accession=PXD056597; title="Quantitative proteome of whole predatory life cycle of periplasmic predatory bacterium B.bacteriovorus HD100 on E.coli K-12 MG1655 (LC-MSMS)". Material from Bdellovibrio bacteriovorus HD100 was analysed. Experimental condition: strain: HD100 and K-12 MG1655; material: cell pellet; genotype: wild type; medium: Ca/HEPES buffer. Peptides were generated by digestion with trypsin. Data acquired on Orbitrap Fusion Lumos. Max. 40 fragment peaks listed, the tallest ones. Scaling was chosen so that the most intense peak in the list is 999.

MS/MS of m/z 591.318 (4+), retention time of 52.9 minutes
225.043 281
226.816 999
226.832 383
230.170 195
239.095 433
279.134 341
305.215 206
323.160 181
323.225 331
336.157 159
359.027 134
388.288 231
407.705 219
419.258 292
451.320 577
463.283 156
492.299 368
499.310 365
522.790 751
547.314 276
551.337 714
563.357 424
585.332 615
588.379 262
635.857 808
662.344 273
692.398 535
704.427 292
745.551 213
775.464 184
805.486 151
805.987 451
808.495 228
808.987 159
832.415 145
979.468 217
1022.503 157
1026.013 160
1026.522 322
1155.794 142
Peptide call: [+304.2071]-NQDSTELTGDINYRK[+304.2071]
Match probability: 99%
Monoisotopic mass: 2361.2421 Da
Intensity explained: 32%
Taxon: Bdellovibrio bacteriovorus
Matched peaks: 305.215: intact tag; 419.258: b1; 451.320: y1; 499.310: y5(2+); 547.314: b2; 585.332: y7(2+); 635.857: y8(2+); 662.344: b3; 692.398: y9(2+); 832.415: b5-H2O; 979.468: b6